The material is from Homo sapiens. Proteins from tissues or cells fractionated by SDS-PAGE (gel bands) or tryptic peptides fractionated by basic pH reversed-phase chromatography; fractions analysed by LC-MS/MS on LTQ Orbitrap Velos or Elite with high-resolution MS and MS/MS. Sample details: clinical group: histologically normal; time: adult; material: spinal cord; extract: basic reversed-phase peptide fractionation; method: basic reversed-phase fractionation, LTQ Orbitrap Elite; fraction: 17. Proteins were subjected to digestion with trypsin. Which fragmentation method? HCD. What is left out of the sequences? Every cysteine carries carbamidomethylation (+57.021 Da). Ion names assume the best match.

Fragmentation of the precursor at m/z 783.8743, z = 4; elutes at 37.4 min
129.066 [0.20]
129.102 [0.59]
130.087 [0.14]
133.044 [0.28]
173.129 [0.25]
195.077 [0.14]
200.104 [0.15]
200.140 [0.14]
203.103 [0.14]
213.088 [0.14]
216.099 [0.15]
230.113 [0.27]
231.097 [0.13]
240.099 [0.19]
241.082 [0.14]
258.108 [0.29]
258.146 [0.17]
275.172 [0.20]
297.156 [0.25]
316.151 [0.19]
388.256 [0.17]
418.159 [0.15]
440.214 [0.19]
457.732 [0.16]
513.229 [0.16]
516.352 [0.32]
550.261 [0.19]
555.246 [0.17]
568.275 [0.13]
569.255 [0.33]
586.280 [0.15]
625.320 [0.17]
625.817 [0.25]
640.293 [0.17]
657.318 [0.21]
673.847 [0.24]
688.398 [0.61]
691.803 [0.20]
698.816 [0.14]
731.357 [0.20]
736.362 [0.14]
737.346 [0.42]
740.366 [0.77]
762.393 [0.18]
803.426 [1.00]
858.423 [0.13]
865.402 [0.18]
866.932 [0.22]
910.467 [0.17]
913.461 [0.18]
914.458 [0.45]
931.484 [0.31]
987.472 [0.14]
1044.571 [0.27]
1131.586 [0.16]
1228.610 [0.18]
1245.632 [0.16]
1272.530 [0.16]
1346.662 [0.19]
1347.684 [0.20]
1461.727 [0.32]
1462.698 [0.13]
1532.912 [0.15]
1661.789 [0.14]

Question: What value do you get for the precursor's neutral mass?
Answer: The neutral mass is 3131.468 Da, from (m/z − 1.00728) × 4.

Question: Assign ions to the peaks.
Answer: [(275.17, "y2 +QK"), (388.26, "y3 +L"), (516.35, "y4 +K"), (688.40, "y6 +GD"), (803.43, "y7 +N(+0.98)"), (931.48, "y8 +Q"), (1044.57, "y9 +L"), (1131.59, "y10 +S"), (1245.63, "y11 +N"), (673.85, "y12++ +T"), (1461.73, "y13 +D"), (731.36, "y13++"), (866.93, "y16++ +ATV"), (258.11, "b2 +QE"), (586.28, "b5 +AKE"), (1272.53, "b11"), (129.10, "y1-H2O"), (130.09, "y1-NH3"), (258.15, "y2-NH3"), (913.46, "y8-H2O"), (914.46, "y8-NH3"), (457.73, "y8-NH3++"), (1228.61, "y11-NH3"), (858.42, "y16-NH3++"), (240.10, "b2-H2O"), (241.08, "b2-NH3"), (440.21, "b4-NH3"), (568.28, "b5-H2O"), (569.26, "b5-NH3"), (736.36, "b7-H2O"), (737.35, "b7-NH3"), (865.40, "b8-NH3"), (513.23, "b9-NH3++"), (691.80, "b12-H2O++"), (230.11, "a2"), (200.10, "AQ internal"), (200.14, "AK internal"), (203.10, "TE-CO internal"), (213.09, "TE-H2O internal"), (216.10, "TN internal"), (231.10, "TE internal"), (297.16, "PAQ internal"), (316.15, "TVD internal"), (418.16, "DTNS internal"), (133.04, "imm(C(cam))")]

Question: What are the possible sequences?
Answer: QEAKEPAQCTEQATVDTNSLQN(+0.98)GDKLQK - firm